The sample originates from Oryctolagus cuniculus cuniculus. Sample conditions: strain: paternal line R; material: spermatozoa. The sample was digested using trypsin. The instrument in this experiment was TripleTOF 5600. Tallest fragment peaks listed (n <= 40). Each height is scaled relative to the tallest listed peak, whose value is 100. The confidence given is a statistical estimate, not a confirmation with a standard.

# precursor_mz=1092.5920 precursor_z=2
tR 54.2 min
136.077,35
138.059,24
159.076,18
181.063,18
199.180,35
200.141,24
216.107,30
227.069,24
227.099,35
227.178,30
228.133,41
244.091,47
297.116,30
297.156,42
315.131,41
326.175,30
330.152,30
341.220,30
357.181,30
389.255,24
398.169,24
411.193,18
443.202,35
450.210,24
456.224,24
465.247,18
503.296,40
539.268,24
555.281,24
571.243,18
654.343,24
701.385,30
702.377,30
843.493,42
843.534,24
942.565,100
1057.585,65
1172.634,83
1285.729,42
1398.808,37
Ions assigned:
y3 +TLR: 389.255
y4 +N: 503.296
y7 +QLV: 843.493
y8 +V: 942.565
y9 +D: 1057.585
y10 +D: 1172.634
y11 +L: 1285.729
y12 +L: 1398.808
b2 +LL: 227.178
b3 +N: 341.220
a2: 199.180
internal NEA: 315.131
internal LNE: 357.181
What it could be: {"LLNEATGSLLDDVQLVNTLR": "99%"}
Modifications: none
Elemental formula: C94H162N26O33
Calculated mass: 2183.1798 Da
Error: -4.7 ppm
Intensity explained: 45%
Bond coverage: 10 of 19
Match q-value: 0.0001
Source protein: Dynein axonemal heavy chain 2 (DNAH2, G1TV13)
Residues: 3558-3577
Species: Oryctolagus cuniculus